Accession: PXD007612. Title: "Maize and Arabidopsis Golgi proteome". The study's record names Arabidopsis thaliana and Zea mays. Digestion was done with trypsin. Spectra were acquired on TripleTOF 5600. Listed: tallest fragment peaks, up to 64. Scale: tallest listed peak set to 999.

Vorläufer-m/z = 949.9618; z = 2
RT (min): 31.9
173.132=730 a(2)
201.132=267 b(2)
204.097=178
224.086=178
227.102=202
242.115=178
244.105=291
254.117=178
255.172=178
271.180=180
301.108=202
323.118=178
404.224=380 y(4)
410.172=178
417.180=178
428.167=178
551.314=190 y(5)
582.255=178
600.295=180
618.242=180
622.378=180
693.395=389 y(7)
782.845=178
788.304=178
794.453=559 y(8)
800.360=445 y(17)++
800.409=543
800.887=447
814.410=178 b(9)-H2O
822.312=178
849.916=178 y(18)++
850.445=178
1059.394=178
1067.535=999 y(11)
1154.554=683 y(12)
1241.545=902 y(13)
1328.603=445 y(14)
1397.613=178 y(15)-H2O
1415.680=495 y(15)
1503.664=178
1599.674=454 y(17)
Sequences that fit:
#1 SIVPSSSSSGSETAAFASAR - 99%
Modifications: none
Chemical formula: C78H127N23O32
Share of listed intensity explained: 59%
Bonds covered: 11 of 19
Measured neutral mass: 1897.909 Da
Stretches of unproven order: S1-I2, P4-S5, G10-E12, A17-R20